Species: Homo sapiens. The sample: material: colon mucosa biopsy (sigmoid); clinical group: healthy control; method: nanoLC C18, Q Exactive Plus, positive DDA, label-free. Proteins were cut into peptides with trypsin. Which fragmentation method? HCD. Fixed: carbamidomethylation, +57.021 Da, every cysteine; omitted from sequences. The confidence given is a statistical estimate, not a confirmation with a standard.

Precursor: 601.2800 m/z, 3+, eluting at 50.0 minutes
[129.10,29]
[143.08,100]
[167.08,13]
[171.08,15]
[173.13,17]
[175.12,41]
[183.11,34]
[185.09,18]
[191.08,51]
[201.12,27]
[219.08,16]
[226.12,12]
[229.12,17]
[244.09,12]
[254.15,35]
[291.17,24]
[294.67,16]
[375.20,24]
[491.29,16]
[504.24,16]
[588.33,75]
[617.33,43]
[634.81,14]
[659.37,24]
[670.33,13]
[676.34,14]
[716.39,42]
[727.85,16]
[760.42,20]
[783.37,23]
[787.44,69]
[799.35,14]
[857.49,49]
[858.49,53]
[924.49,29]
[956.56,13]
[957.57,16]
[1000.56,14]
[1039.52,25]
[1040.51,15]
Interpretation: SMQDATQDHAVLEAER selected as M+1
P(correct): 0.90
Next best: none found
PTMs: none
Chemical formula: C72H117N23O29S
Protein: Cingulin (CGN, Q9P2M7)
Location: 532-547
Residues the ladder does not order: S1-M2, T6-Q7, A14-E15
Peak annotations: 175.12 is y1, 375.20 is y3, 504.24 is y4, 617.33 is y5, 716.39 is y6, 787.44 is y7, 924.49 is y8, 1039.52 is y9, 634.81 is y11 2+, 670.33 is y12 2+, 727.85 is y13 2+, 219.08 is b2, 783.37 is y14-NH3 2+, 191.08 is a2